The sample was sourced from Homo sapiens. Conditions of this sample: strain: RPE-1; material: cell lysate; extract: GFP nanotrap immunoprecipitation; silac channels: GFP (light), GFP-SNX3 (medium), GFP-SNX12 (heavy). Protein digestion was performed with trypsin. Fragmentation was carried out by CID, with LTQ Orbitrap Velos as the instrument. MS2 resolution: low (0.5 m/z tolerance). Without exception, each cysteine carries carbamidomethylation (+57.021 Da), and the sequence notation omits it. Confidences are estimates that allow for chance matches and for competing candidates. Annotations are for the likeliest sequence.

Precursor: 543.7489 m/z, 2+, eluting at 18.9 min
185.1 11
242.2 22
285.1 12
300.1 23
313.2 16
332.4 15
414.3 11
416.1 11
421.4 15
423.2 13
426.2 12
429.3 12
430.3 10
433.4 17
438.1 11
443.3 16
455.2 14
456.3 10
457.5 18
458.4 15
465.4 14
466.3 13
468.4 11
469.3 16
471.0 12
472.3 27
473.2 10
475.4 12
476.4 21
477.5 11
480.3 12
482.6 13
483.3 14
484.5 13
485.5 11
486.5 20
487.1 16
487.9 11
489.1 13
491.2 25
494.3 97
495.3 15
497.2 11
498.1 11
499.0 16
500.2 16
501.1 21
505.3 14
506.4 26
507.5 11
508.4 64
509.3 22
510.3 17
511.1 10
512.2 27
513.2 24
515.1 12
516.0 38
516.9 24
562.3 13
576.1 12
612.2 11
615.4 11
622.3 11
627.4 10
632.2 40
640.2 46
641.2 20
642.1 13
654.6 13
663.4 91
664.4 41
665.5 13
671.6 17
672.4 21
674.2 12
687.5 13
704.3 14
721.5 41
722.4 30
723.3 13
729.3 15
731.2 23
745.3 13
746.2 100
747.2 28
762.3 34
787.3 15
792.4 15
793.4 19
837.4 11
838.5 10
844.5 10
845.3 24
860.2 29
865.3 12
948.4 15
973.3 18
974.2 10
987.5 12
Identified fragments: y1 185.1, y2 300.1, y4 472.3, y5 632.2, y6 746.2, y7 845.3, y9 973.3, b3 242.2, b5 455.2, b8 787.3, a4 313.2, y4 isotope 473.2, y6 isotope 747.2, y9 isotope 974.2
Top hit: IGAVNCGDDR(+10), probability 99%
Monoisotopic mass: 1085.4799 Da | Error: +3.1 ppm | Share of listed intensity explained: 18% | Cleavages seen: 7 of 9 | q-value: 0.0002 | From protein: DnaJ homolog subfamily C member 10 (DNAJC10, Q8IXB1) | Protein positions: 181-190 | Observed mass: 1085.483 Da | Order taken from the database: G2-A3, G7-D8